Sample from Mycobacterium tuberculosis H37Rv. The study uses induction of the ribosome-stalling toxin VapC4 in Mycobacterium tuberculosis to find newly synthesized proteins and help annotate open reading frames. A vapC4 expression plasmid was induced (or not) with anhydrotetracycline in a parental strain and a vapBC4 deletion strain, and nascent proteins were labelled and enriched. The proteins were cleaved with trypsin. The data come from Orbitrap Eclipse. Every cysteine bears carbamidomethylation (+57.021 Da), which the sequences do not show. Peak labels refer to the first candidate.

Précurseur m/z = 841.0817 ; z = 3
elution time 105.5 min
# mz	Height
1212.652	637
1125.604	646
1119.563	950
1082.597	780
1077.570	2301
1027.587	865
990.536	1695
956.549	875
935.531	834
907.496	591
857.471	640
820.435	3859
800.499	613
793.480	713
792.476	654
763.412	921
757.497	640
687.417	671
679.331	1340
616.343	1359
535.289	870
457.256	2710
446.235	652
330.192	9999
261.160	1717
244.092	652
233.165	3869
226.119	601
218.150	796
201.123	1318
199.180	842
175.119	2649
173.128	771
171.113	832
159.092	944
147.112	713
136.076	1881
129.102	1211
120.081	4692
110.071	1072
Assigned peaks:
ion	m/z
y1 +R	175.119
y4 +GVD	446.235
y6 +GL	616.343
y7 +F	763.412
y8 +G	820.435
y10 +GI	990.536
y11 +S	1077.570
immonium H	110.071
immonium F	120.081
immonium Y	136.076
Possible peptides:
  YDGLM(ox)HQLGGQDLSGIGFGLGVDR (high, 90%)
Chemical formula: C109H169N31O36S
Theoretical neutral mass: 2520.2067 Da
Error: +6.6 ppm
Bond coverage: 7 of 23
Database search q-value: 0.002
From protein: Histidine--tRNA ligase (hisS, P9WFV5)
Residues: 288-311
Taxon: Mycobacterium tuberculosis
Measured neutral mass: 2520.223 Da
Order taken from the database: Y1-L13, G15-I16, G19-L20, G21-D23